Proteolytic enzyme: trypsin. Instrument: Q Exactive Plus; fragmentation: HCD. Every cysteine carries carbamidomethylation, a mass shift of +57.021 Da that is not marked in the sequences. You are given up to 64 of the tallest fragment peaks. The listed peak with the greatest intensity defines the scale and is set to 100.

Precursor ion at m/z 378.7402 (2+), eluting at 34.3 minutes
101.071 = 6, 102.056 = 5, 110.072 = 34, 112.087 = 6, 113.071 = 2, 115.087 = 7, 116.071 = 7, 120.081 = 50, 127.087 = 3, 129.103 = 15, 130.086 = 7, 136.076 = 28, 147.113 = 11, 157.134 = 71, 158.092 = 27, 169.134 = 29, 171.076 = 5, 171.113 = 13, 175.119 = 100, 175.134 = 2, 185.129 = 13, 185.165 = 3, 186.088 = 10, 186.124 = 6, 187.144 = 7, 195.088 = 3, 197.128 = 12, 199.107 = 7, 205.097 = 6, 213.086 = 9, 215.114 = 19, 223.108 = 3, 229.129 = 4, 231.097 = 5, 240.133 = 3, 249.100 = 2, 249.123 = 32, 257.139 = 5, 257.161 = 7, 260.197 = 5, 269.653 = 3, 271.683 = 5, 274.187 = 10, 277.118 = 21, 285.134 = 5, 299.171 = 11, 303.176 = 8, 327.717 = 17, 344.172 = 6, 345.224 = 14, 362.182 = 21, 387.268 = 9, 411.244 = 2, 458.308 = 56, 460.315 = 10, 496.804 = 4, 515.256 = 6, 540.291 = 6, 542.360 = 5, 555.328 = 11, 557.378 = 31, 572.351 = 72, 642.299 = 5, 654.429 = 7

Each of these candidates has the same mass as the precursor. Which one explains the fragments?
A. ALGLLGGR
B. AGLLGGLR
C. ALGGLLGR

C, peptide ALGGLLGR. Matched b and y ions by option: 3 for A, 2 for B and 6 for C.

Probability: 0.90
Peak annotations: 112.087 = imm(R-NH3); 157.134 = a2; 158.092 = y1-NH3; 171.113 = internal-LG; 175.119 = y1; 185.129 = b2; 215.114 = y2-NH3; 299.171 = b4; 345.224 = y3; 458.308 = y4; 555.328 = y6-NH3; 572.351 = y6